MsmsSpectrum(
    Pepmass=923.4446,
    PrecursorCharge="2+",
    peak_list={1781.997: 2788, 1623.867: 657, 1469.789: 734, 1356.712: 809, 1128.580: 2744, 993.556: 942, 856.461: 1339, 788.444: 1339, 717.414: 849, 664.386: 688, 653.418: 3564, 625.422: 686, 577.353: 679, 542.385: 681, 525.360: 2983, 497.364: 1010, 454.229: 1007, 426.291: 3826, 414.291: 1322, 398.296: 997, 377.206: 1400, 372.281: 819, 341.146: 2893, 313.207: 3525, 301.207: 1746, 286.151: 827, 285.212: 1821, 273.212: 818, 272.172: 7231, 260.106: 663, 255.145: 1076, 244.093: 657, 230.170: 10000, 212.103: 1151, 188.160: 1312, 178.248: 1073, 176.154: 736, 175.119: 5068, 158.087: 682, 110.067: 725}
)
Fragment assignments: 175.119 -> y1; 230.170 -> cleaved tag; 255.145 -> y2-NH3; 272.172 -> y2; 273.212 -> a1; 301.207 -> b1; 414.291 -> b2; 577.353 -> b3; 664.386 -> b4
Proposed sequence: [+229.1629]-AIYSFC[+57.0215]SQIC[+57.0215]DPR, 99%
Chemical formula: C77[13C]4H125N20[15N]O24S2 | Cleavages seen: 6 of 12 | Protein: Pre-mRNA-splicing factor SYF1 (XAB2, Q9HCS7) | Residues: 686-698 | Measured neutral mass: 1844.875 Da

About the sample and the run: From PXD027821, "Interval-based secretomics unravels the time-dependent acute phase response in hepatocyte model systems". The biological source of the sample is Homo sapiens. Secretomes dried, processed by SP3, digested with trypsin/LysC, TMT-labelled, pooled, high-pH reversed-phase fractionated into 8 fractions; nanoLC C18 50 cm, DDA on Q Exactive Plus or Orbitrap Fusion Lumos. Conditions of this sample: material: secretome (cell culture supernatant). Peptides were produced with trypsin as the protease.